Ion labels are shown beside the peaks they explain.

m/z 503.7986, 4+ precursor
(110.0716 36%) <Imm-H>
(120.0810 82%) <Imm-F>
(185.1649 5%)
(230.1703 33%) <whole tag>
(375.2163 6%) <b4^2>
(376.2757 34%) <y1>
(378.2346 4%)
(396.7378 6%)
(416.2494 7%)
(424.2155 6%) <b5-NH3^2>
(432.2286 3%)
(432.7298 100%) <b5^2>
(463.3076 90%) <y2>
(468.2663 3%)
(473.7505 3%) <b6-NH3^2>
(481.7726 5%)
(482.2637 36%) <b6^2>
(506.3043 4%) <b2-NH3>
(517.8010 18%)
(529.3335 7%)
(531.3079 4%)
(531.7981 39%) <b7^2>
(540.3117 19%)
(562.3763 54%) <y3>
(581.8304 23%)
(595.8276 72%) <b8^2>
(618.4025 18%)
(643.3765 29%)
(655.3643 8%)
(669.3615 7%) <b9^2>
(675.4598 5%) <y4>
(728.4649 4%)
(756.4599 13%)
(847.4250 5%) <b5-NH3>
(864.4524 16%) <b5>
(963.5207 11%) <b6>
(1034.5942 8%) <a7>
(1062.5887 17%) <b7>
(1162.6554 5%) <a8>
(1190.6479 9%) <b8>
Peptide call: [+229.1629]-HRPEDVVQFLVSK[+229.1629] (prob. 99%)
Chemical formula: C86[13C]8H152N22[15N]2O24 | Precursor mass error: +1.6 ppm | Explained intensity: 79% | Backbone bonds with an ion: 9 of 12 | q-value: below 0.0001 | Protein match: HCLS1-binding protein 3 (HS1BP3, Q53T59) | Position in protein: 57-69 | Residues whose order the peaks leave open: H1-E4

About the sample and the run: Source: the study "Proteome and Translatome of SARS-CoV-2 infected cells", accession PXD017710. Biological source: Homo sapiens. Sample details: run type: fraction series; material: cells; fraction: 7. Cleaved with trypsin. The mass spectrometer used was Q Exactive HF, with HCD as the fragmentation method.